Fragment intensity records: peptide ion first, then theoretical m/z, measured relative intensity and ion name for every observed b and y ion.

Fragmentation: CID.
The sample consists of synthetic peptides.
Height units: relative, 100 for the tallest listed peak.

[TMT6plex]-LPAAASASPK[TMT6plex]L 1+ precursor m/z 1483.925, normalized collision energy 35
489.36 1 y2
511.34 3 b3
582.38 6 b4
586.41 39 y3
653.42 8 b5
673.44 17 y4
740.45 10 b6
744.48 7 y5
811.49 13 b7
831.51 12 y6
898.52 32 b8
902.55 9 y7
973.59 7 y8
1044.63 1 y9
1141.68 100 y10
1352.83 31 b10

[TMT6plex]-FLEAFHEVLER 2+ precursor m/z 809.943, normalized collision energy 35
304.16 2 y2
377.24 41 b1
417.25 5 y3
487.77 26 b6++
490.32 38 b2
500.76 4 y8++
516.31 44 y4
552.29 100 b7++
601.82 56 b8++
619.37 77 b3
621.83 4 y10++
645.36 13 y5
658.37 20 b9++
690.40 44 b4
722.89 24 b10++
782.42 39 y6
837.47 52 b5
929.48 30 y7
974.53 21 b6
1000.52 70 y8
1103.57 41 b7
1129.56 49 y9
1202.64 17 b8
1242.65 55 y10
1315.72 12 b9
1444.77 38 b10

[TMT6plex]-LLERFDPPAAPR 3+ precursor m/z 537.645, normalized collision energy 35
502.29 100 b6++
585.38 1 b3
608.35 56 y6
670.38 2 b10++

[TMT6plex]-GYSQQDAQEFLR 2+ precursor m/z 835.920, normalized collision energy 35
287.19 4 b1
288.20 1 y2
435.27 12 y3
450.26 9 b2
537.29 7 b3
564.31 3 y4
665.35 13 b4
692.37 5 y5
763.41 100 y6
793.40 12 b5
878.44 8 y7
908.43 92 b6
979.47 9 b7
1006.50 6 y8
1107.53 9 b8
1134.55 6 y9
1221.59 11 y10
1236.57 18 b9
1383.64 7 b10
1384.65 8 y11
1496.72 12 b11

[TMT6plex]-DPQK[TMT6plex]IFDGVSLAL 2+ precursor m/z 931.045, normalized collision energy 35
345.20 16 b1
570.31 1 b3
594.36 6 b6++
651.88 100 b7++
680.39 23 b8++
729.92 42 b9++
758.95 3 y12++
773.44 29 b10++
821.44 52 y8
829.98 38 b11++
865.50 45 b12++
1040.65 4 b5
1187.72 3 b6
1291.78 1 y10
1302.75 7 b7
1458.84 2 b9
1516.89 14 y12

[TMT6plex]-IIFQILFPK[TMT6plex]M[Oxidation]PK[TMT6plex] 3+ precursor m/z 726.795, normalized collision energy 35
343.25 41 b1
376.28 9 y1
456.34 45 b2
473.33 48 y2
537.84 55 y5++
603.41 30 b3
611.38 36 y6++
620.36 14 y3
667.92 14 y7++
731.47 59 b4
780.01 39 b9++
788.49 18 y9++
844.55 86 b5
853.53 45 b10++
862.02 48 y10++
902.05 5 b11++
918.56 66 y11++
957.63 100 b6
977.62 5 y4
1074.67 45 y5
1104.70 73 b7
1221.74 11 y6
1334.83 2 y7

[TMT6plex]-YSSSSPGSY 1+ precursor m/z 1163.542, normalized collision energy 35
393.23 10 b1
423.19 5 y4
480.27 13 b2
510.22 1 y5
567.30 17 b3
654.33 36 b4
741.36 100 b5
771.32 2 y8
838.41 2 b6
895.44 15 b7
982.47 37 b8

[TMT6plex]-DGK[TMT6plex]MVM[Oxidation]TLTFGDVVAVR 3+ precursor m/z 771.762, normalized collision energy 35
345.22 33 y3
444.29 33 y4
543.36 100 y5
568.81 33 b6++
619.34 50 b7++
658.39 17 y6
662.85 33 y12++
675.88 50 b8++
715.41 50 y7
726.40 33 b9++
759.48 17 b3
862.48 33 y8
885.96 100 b12++
935.50 33 b13++
963.53 50 y9
985.04 67 y16++
1020.55 17 b15++
1070.08 17 b16++
1076.61 17 y10
1177.66 17 y11

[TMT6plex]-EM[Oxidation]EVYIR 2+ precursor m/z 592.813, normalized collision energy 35
175.12 17 y1
288.20 3 y2
359.21 20 b1
451.27 8 y3
506.25 4 b2
550.33 100 y4
635.29 49 b3
679.38 6 y5
734.36 33 b4
826.41 17 y6
897.42 47 b5
1010.51 49 b6

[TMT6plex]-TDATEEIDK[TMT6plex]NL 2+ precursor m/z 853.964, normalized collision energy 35
331.22 7 b1
416.26 1 y5++
446.24 64 b2
517.28 14 b3
545.30 2 y7++
595.83 3 y8++
603.40 100 y3
618.33 13 b4
631.35 1 y9++
688.86 5 y10++
718.43 26 y4
731.40 35 b9++
747.37 20 b5
788.42 99 b10++
831.51 56 y5
876.41 22 b6
960.56 14 y6
989.50 14 b7
1089.60 12 y7
1104.53 100 b8
1190.65 16 y8
1261.68 48 y9
1376.71 13 y10

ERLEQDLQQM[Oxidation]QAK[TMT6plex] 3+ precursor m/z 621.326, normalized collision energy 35
286.15 6 b2
288.19 19 y3++
328.67 1 b5++
361.71 32 y4++
376.28 100 y1
386.19 9 b6++
399.24 4 b3
425.74 31 y5++
442.73 11 b7++
447.31 94 y2
489.77 26 y6++
506.76 15 b8++
528.28 25 b4
546.31 14 y7++
570.79 37 b9++
575.37 73 y3
603.82 50 y8++
644.30 57 b10++
656.34 20 b5
667.85 14 y9++
708.33 45 b11++
722.41 47 y4
732.37 8 y10++
743.85 74 b12++
771.36 26 b6
788.91 53 y11++
850.47 20 y5
866.96 11 y12++
884.45 44 b7
978.52 3 y6
1012.51 37 b8
1140.56 13 b9
1287.60 2 b10

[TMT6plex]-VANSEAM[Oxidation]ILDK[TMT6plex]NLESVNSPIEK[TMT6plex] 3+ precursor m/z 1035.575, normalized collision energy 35
376.28 20 y1
715.46 40 y4
730.39 10 b5
801.43 10 b6
802.49 20 y5
880.98 20 b12++
908.53 100 y12++
916.53 40 y6
937.53 10 b13++
966.05 10 y13++
1002.05 40 b14++
1095.10 20 b16++
1102.63 30 y8
1152.65 20 y16++
1188.17 10 y17++
1195.64 20 b18++
1231.67 10 y9
1289.66 30 b10
1344.76 10 y10
1365.23 20 b21++
1388.74 20 y21++

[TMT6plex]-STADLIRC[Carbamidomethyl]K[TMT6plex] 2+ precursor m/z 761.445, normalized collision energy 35
317.20 5 b1
376.28 8 y1
403.25 1 y4++
418.25 6 b2
459.79 35 y5++
489.29 6 b3
493.80 4 b7++
517.30 5 y6++
536.31 18 y2
552.82 2 y7++
573.81 5 b8++
603.35 5 y8++
604.31 100 b4
692.41 10 y3
717.40 23 b5
805.49 7 y4
830.48 9 b6
918.58 86 y5
986.58 10 b7
1033.60 8 y6
1104.64 6 y7
1146.61 3 b8
1205.69 8 y8

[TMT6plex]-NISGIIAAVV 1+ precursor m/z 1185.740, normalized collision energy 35
344.21 1 b1
457.30 4 b2
544.33 5 b3
601.35 12 b4
714.43 35 b5
827.52 44 b6
898.56 52 b7
969.59 87 b8
1068.66 100 b9